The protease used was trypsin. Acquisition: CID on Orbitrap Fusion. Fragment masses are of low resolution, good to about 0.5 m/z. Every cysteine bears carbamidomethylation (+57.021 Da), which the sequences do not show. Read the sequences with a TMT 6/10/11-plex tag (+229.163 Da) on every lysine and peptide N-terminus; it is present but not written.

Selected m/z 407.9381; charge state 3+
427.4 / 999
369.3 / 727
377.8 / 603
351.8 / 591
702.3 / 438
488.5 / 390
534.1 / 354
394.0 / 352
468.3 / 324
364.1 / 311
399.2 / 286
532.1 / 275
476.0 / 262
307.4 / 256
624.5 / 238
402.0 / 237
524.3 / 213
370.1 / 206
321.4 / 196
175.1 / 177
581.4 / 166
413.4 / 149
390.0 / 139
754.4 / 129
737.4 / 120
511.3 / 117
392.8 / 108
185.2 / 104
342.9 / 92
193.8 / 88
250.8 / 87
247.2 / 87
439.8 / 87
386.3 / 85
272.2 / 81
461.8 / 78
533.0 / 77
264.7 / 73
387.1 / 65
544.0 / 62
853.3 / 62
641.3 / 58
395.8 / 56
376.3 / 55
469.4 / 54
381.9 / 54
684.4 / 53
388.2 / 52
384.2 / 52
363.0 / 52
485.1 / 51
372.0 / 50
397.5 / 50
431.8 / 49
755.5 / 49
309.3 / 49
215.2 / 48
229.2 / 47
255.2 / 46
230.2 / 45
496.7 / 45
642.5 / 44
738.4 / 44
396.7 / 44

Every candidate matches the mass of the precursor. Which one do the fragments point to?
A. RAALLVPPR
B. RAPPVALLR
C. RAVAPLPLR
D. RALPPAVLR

A: RAALLVPPR.

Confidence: 0.99
Explained peaks:
| m/z | ion |
|---|---|
| 175.1 | y1 |
| 272.2 | y2 |
| 369.3 | y3 |
| 185.2 | y3^2 |
| 468.3 | y4 |
| 581.4 | y5 |
| 386.3 | b1 |
| 193.8 | b1^2 |
| 229.2 | b2^2 |
| 264.7 | b3^2 |
| 321.4 | b4^2 |
| 754.4 | b5 |
| 377.8 | b5^2 |
| 427.4 | b6^2 |
| 476.0 | b7^2 |
| 524.3 | b8^2 |
| 511.3 | b3-NH3 |
| 402.0 | p-H2O^3 |
| 370.1 | y3 13C |
| 469.4 | y4 13C |
| 755.5 | b5 13C |